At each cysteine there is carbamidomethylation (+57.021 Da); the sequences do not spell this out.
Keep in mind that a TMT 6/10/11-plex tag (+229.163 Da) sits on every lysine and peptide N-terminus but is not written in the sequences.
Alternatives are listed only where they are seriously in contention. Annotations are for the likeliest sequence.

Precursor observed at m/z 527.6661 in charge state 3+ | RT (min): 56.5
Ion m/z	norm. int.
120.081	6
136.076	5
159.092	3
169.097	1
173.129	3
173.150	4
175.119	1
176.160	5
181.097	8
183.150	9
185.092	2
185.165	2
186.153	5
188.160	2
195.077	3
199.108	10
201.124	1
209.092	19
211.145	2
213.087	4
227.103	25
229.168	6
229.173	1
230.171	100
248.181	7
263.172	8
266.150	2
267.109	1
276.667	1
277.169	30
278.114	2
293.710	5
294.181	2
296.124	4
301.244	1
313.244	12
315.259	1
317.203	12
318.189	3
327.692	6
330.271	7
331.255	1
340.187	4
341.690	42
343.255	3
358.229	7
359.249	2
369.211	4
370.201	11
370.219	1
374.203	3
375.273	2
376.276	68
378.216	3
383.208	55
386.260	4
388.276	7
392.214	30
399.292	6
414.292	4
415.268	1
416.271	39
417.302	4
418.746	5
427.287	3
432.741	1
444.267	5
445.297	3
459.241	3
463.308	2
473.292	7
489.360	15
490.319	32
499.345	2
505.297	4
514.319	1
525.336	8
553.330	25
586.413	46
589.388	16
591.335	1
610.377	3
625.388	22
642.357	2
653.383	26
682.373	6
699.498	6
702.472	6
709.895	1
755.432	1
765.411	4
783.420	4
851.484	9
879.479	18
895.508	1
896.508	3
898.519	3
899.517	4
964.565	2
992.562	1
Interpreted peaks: {"173.129": "internal TV-CO", "183.150": "internal LP-CO", "201.124": "internal TV", "211.145": "internal LP", "230.171": "intact tag", "267.109": "internal HE", "277.169": "b3++", "293.710": "y3++", "317.203": "b1+", "341.690": "b4++", "359.249": "y1-NH3+", "376.276": "y1+", "383.208": "b5-H2O++", "388.276": "a2+", "392.214": "b5++", "416.271": "b2+", "432.741": "b6-H2O++", "489.360": "y2+", "525.336": "a3+", "553.330": "b3+", "586.413": "y3+", "682.373": "b4+", "699.498": "y4+", "765.411": "b5-H2O+", "783.420": "b5+"}
Suggested sequence: SVHETVLPIK (confidence 99%)
Theoretical neutral mass: 1579.9703 Da
Explained intensity: 56%
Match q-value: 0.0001
Organism: Mus musculus
Neutral mass: 1579.976 Da
Residues the ladder does not order: none

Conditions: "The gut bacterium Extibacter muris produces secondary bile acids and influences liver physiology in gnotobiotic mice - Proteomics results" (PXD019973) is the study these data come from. Derived from Mus musculus. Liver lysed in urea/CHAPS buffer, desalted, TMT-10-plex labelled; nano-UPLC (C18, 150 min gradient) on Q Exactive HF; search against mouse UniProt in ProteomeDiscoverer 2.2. Sample conditions: material: liver. enzyme=trypsin. Source instrument: Q Exactive HF.